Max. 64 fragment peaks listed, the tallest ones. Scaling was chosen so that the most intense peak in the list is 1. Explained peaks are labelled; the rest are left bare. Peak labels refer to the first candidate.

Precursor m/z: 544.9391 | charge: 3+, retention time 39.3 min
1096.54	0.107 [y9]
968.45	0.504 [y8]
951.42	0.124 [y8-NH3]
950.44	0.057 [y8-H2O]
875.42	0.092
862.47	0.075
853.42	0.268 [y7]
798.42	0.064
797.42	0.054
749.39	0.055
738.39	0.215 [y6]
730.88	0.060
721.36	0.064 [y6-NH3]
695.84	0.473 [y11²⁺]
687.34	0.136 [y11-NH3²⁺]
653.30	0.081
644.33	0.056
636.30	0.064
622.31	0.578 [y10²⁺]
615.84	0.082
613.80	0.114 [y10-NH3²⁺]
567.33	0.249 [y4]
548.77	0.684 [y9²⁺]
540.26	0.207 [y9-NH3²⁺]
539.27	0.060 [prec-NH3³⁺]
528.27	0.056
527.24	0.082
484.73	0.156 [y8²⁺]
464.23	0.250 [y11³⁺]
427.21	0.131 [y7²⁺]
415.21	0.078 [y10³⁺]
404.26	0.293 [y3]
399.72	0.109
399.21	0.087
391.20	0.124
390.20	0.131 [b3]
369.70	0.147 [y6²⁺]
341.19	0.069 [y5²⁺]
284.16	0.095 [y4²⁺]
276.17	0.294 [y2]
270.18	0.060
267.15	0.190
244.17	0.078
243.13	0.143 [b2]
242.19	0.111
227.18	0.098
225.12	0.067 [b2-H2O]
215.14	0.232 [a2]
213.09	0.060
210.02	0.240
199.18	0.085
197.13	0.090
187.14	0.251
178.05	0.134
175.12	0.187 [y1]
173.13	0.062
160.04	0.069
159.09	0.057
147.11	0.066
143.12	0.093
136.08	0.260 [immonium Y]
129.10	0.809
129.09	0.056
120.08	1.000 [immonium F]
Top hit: (fo)-TIFFKDDGNYKTR
Reliability: 0.85
Next best: something unlisted (prob. 0.15)
Chemical formula: C74H109N19O23
Calculated monoisotopic mass: 1631.7944 Da
Backbone bonds with an ion: 11 of 12
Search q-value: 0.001
Taxon: Aequorea victoria
Measured neutral mass: 1631.795 Da
Stretches of unproven order: T1-I2

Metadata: Derived from Mus musculus. Sample details: material: keratinocytes; genotype: Cre-inducible TurboID-MAP3K1 transgenic. Proteins were cut into peptides with trypsin. Data were collected with HCD fragmentation on Orbitrap Eclipse.